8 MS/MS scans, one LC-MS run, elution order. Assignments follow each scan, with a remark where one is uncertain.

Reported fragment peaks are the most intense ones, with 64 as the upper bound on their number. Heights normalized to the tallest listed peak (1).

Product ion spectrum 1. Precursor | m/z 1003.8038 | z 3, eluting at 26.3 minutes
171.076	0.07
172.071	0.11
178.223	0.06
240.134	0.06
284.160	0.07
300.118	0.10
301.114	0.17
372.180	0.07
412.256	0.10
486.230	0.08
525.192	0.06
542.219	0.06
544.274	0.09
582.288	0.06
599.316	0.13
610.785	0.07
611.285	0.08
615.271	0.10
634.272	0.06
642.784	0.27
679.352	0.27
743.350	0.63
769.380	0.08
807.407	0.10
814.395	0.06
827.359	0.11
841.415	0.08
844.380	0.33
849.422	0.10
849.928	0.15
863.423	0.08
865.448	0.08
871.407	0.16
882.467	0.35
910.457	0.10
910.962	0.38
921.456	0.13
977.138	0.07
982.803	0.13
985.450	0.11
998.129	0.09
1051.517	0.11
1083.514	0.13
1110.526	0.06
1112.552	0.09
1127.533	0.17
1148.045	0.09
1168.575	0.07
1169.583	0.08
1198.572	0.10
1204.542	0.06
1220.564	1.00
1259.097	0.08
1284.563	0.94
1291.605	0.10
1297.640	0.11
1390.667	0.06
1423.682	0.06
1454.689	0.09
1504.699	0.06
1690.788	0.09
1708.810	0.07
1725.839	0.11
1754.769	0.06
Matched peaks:
| m/z | ion |
|---|---|
| 1220.564 | y13-CH4SO |
| 1284.563 | y13 |
| 743.350 | y7 |
| 844.380 | b9 |
| 642.784 | y13^2 |
| 679.352 | y7-CH4SO |
| 301.114 | b3 |
| 1127.533 | b12 |
| 871.407 | y9 |
| 921.456 | y10-CH4SO |
| 1083.514 | y22^2 |
| 1051.517 | y22-CH4SO^2 |
| 1725.839 | b18 |
| 172.071 | b2 |
| 985.450 | y10 |
| 827.359 | b9-NH3 |
| 300.118 | P[Oxidation]GE internal |
| 807.407 | y9-CH4SO |
| 615.271 | b6 |
| 412.256 | P[Oxidation]GLK internal |
| 1690.788 | y18-CH4SO |
| 998.129 | precursor-NH3^3 |
| 611.285 | y13-CH4SO^2 13C |
| 486.230 | b5 |
| 863.423 | b18^2 |
| 372.180 | y7^2 |
| 610.785 | y13-CH4SO^2 |
| 171.076 | P[Oxidation]G internal |
| 1708.810 | b18-NH3 |
| 284.160 | P[Oxidation]GL internal |
| 1754.769 | y18 |
| 1390.667 | y15-CH4SO |
| 634.272 | y13-NH3^2 |
| 1423.682 | b15-H2O |
| 542.219 | P[Oxidation]GENGA internal |
Candidate: NGEKGETGAP[Oxidation]GLKGENGLP[Oxidation]GENGAP[Oxidation]GPM[Oxidation]GPR
Confidence in the match: 0.20
Close rivals: NGEKGETGAP[Oxidation]GLKGENGLP[Oxidation]GENGAP[Oxidation]GP[Oxidation]MGPR, probability 0.10; NGEKGETGAP[Oxidation]GLKGENGLP[Oxidation]GENGAP[Oxidation]GPMGP[Oxidation]R, probability 0.10; something else, probability 0.60
The fragments leave the site open.
Measured neutral mass: 3008.390 Da

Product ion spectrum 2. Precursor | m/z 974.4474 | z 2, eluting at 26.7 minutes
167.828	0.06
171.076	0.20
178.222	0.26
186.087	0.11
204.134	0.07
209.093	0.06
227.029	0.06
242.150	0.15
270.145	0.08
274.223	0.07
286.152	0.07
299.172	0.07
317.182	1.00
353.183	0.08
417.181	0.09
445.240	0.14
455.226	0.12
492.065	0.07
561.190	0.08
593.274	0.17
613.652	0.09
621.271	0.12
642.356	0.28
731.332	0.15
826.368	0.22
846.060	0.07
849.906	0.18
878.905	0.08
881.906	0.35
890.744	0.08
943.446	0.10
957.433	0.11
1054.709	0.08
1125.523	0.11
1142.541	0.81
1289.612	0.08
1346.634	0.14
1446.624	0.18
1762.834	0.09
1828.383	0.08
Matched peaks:
| m/z | ion |
|---|---|
| 317.182 | y3 |
| 1142.541 | y12 |
| 881.906 | y18^2 |
| 171.076 | P[Oxidation]G internal |
| 849.906 | y18-CH4SO^2 |
| 731.332 | y8 |
| 242.150 | P[Oxidation]K internal |
| 445.240 | y5 |
| 1346.634 | y14 |
| 621.271 | P[Oxidation]GVM[Oxidation]GF internal |
| 455.226 | b5 |
| 186.087 | b2 |
| 1125.523 | y12-NH3 |
| 417.181 | P[Oxidation]GVM[Oxidation] internal |
| 270.145 | P[Oxidation]GV internal |
| 1289.612 | y13 |
| 299.172 | y3-H2O |
| 204.134 | y2 |
Candidate: GQP[Oxidation]GVM[Oxidation]GFP[Oxidation]GP[Oxidation]KGNDGAP[Oxidation]GK
Confidence in the match: 0.40
Close rivals: something else, probability 0.60
Measured neutral mass: 1946.880 Da

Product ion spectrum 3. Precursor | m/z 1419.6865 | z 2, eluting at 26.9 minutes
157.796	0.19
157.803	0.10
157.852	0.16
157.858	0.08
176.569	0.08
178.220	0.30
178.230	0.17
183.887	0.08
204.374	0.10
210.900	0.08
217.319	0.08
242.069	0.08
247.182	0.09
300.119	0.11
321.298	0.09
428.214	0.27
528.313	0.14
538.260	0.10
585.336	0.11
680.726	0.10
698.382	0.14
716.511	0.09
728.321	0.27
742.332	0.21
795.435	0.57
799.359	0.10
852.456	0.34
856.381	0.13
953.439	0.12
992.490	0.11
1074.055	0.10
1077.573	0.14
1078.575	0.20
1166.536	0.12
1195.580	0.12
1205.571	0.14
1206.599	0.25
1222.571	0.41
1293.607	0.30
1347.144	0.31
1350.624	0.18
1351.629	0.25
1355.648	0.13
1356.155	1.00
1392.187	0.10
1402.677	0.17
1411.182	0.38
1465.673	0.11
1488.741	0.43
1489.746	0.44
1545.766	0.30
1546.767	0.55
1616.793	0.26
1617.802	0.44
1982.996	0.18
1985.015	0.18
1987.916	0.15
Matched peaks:
| m/z | ion |
|---|---|
| 795.435 | y8 |
| 1546.767 | y18 13C |
| 1489.746 | y17 13C |
| 1617.802 | y19 13C |
| 1488.741 | y17 |
| 1222.571 | b14 |
| 1411.182 | precursor-NH3^2 |
| 852.456 | y9 |
| 1347.144 | y31-NH3^2 |
| 1545.766 | y18 |
| 1293.607 | b15 |
| 428.214 | P[Oxidation]GEK internal |
| 1616.793 | y19 |
| 1351.629 | b16 13C |
| 742.332 | b8 |
| 1350.624 | b16 |
| 1982.996 | y23 |
| 528.313 | y5 |
| 698.382 | y7 |
| 1077.573 | y12 |
| 856.381 | b10 |
| 1355.648 | y31^2 |
| 953.439 | b11 |
| 300.119 | P[Oxidation]GE internal |
| 585.336 | y6 |
| 538.260 | b6-H2O |
| 799.359 | b9 |
Candidate: GAP[Oxidation]GEKGEGGPP[Oxidation]GVAGPP[Oxidation]GGSGPAGPP[Oxidation]GPQGVK
Confidence in the match: 0.35
Close rivals: something else, probability 0.65
Measured neutral mass: 2837.358 Da

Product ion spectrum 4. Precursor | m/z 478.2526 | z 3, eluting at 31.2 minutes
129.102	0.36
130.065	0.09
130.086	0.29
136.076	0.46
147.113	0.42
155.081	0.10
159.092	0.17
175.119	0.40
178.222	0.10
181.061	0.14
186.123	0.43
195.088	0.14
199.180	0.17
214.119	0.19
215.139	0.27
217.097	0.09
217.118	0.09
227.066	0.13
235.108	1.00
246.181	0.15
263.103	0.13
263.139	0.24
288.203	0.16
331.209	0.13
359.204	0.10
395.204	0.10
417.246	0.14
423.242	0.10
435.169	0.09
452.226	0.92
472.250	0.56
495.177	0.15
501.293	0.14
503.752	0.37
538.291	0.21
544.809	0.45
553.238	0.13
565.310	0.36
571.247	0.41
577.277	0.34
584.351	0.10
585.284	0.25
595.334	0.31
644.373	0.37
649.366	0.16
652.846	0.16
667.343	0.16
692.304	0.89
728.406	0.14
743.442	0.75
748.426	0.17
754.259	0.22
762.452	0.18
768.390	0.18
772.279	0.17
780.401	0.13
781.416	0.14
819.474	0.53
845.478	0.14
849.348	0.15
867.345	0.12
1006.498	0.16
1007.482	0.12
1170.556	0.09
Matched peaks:
| m/z | ion |
|---|---|
| 472.250 | precursor-H2O^3 |
| 136.076 | Imm-Y |
| 544.809 | y9^2 |
| 147.113 | y1 |
| 571.247 | b5-NH3 |
| 503.752 | b9-H2O^2 |
| 129.102 | y1-H2O |
| 595.334 | y10^2 |
| 130.086 | y1-NH3 |
| 585.284 | b10-H2O^2 |
| 538.291 | y4 |
| 748.426 | y6 |
| 652.846 | y11^2 |
| 1006.498 | b9-H2O |
| 246.181 | y2 |
| 845.478 | y7 |
| 501.293 | y8^2 |
| 227.066 | b2-NH3 |
| 1007.482 | b9-NH3 |
| 423.242 | y7^2 |
Candidate: QDTSRPPLEYVK
Confidence in the match: 0.99
Modified residues: none
Measured neutral mass: 1431.736 Da
Order not fixed by the main ion series: P7-L8, E9-Y10

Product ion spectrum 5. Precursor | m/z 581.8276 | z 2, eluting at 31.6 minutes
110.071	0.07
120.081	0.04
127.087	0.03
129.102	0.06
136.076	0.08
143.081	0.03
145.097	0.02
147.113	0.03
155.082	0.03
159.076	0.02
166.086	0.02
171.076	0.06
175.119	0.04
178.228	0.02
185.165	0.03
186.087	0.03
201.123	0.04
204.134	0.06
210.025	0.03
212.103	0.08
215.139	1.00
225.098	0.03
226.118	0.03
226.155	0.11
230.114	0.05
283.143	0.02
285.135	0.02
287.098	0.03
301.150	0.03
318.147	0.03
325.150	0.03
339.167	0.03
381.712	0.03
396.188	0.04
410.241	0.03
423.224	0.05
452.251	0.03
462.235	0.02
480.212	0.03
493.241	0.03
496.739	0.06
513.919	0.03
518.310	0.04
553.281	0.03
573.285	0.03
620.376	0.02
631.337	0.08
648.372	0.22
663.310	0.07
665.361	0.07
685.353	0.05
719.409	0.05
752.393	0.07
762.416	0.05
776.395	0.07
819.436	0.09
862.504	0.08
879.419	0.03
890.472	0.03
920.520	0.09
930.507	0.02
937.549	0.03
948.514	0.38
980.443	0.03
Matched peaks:
| m/z | ion |
|---|---|
| 215.139 | y2 |
| 948.514 | b10 |
| 648.372 | PKPEPV internal |
| 226.155 | PK internal |
| 920.520 | a10 |
| 212.103 | b3-H2O |
| 862.504 | y8 |
| 752.393 | b8 |
| 423.224 | PEPV internal |
| 230.114 | b3 |
| 143.081 | AA internal |
| 452.251 | PKPE internal |
| 301.150 | b4 |
| 159.076 | b2 |
| 283.143 | b4-H2O |
| 930.507 | b10-H2O |
Candidate: ASAAPKPEPVPV
Confidence in the match: 0.55
Close rivals: something else, probability 0.45
Measured neutral mass: 1161.641 Da

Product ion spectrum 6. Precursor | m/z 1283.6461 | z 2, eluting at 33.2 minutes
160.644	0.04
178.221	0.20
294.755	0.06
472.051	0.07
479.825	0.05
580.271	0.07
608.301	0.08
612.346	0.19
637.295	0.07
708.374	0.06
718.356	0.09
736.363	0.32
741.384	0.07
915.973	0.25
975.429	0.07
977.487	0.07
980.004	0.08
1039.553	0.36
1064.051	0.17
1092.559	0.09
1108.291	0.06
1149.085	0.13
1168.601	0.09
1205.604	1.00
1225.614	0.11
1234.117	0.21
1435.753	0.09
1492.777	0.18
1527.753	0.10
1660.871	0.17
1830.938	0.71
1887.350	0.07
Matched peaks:
| m/z | ion |
|---|---|
| 1205.604 | y26^2 |
| 1830.938 | y19 |
| 1039.553 | y10 |
| 736.363 | b9 |
| 915.973 | y19^2 |
| 1234.117 | y27^2 |
| 612.346 | y6 |
| 1492.777 | y15 |
| 1064.051 | y23^2 |
| 1660.871 | y17 |
| 1149.085 | y25^2 |
| 1225.614 | y12 |
| 1527.753 | b18 |
| 718.356 | b9-H2O |
| 1092.559 | y24^2 |
| 1435.753 | y14 |
| 1168.601 | y11 |
| 980.004 | y21^2 |
| 608.301 | b7 |
| 741.384 | y7 |
| 708.374 | a9 |
Candidate: VGP[Oxidation]P[Oxidation]GPAGAP[Oxidation]GPAGPLGEP[Oxidation]GKEGPP[Oxidation]GLR
Confidence in the match: 0.70
Close rivals: something else, probability 0.30
Measured neutral mass: 2565.278 Da

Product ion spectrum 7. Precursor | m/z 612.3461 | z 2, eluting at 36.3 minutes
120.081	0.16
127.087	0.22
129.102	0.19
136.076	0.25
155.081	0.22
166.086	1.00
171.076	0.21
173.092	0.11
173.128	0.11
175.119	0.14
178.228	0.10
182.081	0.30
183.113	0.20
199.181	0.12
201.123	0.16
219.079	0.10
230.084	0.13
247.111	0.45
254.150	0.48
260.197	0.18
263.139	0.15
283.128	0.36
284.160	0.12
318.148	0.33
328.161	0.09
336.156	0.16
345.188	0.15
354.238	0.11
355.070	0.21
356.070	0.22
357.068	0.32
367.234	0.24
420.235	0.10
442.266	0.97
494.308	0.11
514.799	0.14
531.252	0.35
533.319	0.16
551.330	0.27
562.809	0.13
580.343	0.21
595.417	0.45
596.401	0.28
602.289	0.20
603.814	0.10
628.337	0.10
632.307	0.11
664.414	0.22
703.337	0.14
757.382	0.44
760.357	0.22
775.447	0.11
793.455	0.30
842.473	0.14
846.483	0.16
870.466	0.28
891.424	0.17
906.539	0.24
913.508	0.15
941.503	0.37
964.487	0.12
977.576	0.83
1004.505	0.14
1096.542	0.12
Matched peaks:
| m/z | ion |
|---|---|
| 977.576 | y9 |
| 254.150 | b3-CH4SO |
| 247.111 | b2 |
| 318.148 | b3 |
| 793.455 | y7 |
| 551.330 | y5 |
| 367.234 | b4-CH4SO |
| 906.539 | y8 |
| 664.414 | y6 |
| 580.343 | precursor-CH4SO^2 |
| 183.113 | b2-CH4SO |
| 260.197 | y2 |
| 562.809 | y10^2 |
| 964.487 | b9 |
| 494.308 | y4 |
| 775.447 | y7-H2O |
| 420.235 | GPHK internal |
Candidate: VM[Oxidation]ALELGPHKI
Confidence in the match: 0.99
Modified residues: oxidation on M2
From protein: L-xylulose reductase (DCXR, Q7Z4W1)
Protein positions: 162-172
Measured neutral mass: 1222.678 Da
Order not fixed by the main ion series: P8-H9, K10-I11

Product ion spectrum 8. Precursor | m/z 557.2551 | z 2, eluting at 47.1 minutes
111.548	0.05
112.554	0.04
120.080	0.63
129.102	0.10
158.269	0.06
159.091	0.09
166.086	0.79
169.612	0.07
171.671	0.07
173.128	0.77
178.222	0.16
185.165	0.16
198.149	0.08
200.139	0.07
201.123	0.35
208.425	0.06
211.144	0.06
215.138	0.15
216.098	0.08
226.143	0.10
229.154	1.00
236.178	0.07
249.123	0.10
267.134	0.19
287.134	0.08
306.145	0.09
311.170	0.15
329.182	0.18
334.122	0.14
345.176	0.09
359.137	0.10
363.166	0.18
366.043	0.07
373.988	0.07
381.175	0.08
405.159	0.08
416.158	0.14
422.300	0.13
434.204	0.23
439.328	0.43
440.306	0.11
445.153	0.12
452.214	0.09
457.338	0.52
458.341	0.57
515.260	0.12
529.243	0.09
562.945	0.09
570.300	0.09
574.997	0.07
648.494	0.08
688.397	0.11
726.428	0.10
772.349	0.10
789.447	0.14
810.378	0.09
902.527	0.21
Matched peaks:
| m/z | ion |
|---|---|
| 166.086 | y1 |
| 173.128 | a2 |
| 120.080 | Imm-F |
| 201.123 | b2 |
| 434.204 | y5-H2O |
| 267.134 | y2 |
| 363.166 | y4-H2O |
| 329.182 | b3 |
| 311.170 | b3-H2O |
| 334.122 | WM[Oxidation] internal |
| 515.260 | b4 |
| 249.123 | y2-H2O |
| 772.349 | b7-H2O |
| 159.091 | Imm-W |
| 306.145 | y3-H2O |
| 452.214 | y5 |
| 405.159 | WM[Oxidation]A internal |
| 216.098 | GGT internal |
| 381.175 | y4 |
| 287.134 | AGGT internal |
Candidate: SLQWM[Oxidation]AGGTF
Confidence in the match: 0.95
Modified residues: oxidation on M5
From protein: Collagen alpha-1(VI) chain (COL6A1, P12109)
Protein positions: 693-702
Measured neutral mass: 1112.496 Da
Order not fixed by the main ion series: S1-L2

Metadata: Organism: Homo sapiens. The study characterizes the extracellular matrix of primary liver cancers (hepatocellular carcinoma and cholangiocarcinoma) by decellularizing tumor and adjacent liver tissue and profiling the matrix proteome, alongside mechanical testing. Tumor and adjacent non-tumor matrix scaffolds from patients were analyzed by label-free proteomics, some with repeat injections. For digestion, trypsin was used. The measurements used Orbitrap Fusion Lumos as the mass spectrometer and HCD for fragmentation.